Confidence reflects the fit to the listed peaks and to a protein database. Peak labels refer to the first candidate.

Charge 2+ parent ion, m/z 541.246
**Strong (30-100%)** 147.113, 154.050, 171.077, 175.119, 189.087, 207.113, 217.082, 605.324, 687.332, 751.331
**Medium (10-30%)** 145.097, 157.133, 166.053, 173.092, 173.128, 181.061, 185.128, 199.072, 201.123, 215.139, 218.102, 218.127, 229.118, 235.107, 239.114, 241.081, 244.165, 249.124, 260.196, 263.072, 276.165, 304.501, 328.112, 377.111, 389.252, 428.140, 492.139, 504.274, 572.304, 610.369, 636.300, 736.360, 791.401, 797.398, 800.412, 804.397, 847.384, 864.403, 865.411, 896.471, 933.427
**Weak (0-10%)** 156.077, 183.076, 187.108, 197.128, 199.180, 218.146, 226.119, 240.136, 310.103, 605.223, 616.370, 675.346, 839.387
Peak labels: 175.119 -> y1 +R, 276.165 -> y2 +T, 389.252 -> y3 +L, 504.274 -> y4 +D, 605.324 -> y5 +T, 736.360 -> y6 +M, 865.411 -> y7 +E, 217.082 -> b2 +ES, 847.384 -> y7-H2O, 199.072 -> b2-H2O, 328.112 -> b3-H2O, 189.087 -> a2
Proposed sequence: ESEMTDLTR - very strong, 99%
PTMs: none
Calculated mass: 1080.4757 Da
Explained intensity: 32%
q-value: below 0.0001
Protein match: Cell division cycle-associated protein 2 (CDCA2, Q69YH5)
Neutral mass: 1080.477 Da
Order not fixed by the main ion series: E1-S2

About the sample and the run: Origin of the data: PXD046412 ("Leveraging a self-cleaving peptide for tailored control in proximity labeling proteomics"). Source species: Homo sapiens. Experimental condition: material: cells; extract: streptavidin pull-down of biotinylated proteins. Protease used: trypsin. MS/MS acquired on Q Exactive HF. These are deconvoluted peaks, so an ion of higher charge, the precursor included, can appear at its 1+ m/z.